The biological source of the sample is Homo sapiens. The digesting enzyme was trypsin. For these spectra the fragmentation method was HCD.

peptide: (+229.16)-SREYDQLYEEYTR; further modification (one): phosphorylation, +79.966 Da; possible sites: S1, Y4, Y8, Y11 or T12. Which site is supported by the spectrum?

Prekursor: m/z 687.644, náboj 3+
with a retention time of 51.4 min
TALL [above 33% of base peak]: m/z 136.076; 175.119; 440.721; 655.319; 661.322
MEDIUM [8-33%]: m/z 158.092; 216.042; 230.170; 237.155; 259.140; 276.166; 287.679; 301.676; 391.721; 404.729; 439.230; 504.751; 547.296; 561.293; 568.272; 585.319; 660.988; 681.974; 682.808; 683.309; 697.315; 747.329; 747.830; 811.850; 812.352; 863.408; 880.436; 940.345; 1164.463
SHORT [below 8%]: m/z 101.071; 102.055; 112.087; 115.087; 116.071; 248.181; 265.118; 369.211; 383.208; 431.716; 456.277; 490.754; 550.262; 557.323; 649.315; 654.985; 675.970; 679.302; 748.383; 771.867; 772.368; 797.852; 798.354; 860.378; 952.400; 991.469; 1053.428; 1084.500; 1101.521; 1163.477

Modified at Y8: (+229.16)-SREYDQLY(+79.97)EEYTR. For y3 at 439.230, y4 at 568.272 and y5 at 697.315, Y8 gives a match and placement on Y11 gives none. Ion(s) b5^2+ at 440.721, b6^2+ at 504.751 and y6 at 940.345: match for Y8, no match for Y4. What is seen for y3 at 439.230, y4 at 568.272 and y5 at 697.315 fits Y8 and does not fit T12.

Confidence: 0.99
Annotated peaks: {"b5^2+": 440.721, "imm. Y": 136.076, "y1": 175.119, "prec-NH3^3+": 681.974, "b3-NH3": 585.319, "imm. Y(ph)": 216.042, "b6^2+": 504.751, "y3": 439.230, "b10^2+ M+1": 812.352, "y6": 940.345, "y8-NH3": 1164.463, "y4": 568.272, "b7^2+": 561.293, "y5": 697.315, "b5-NH3": 863.408, "b9^2+ M+1": 747.830, "y1-NH3": 158.092, "b5": 880.436, "b3^2+": 301.676, "b8^2+ M+1": 683.309, "b10^2+": 811.850, "b8^2+": 682.808, "b9^2+": 747.329, "y2": 276.166, "y2-NH3": 259.140, "b2^2+": 237.155, "cleaved tag": 230.170, "y7": 1053.428, "prec-H3PO4^3+": 654.985, "imm. R-NH3": 112.087, "b2-NH3": 456.277, "b5-H2O^2+": 431.716, "b4-NH3": 748.383, "imm. E": 102.055, "b4^2+": 383.208, "b6-NH3": 991.469, "y5-H2O": 679.302, "imm. Q": 101.071, "y4-H2O": 550.262, "y8-H2O": 1163.477, "YT internal": 265.118}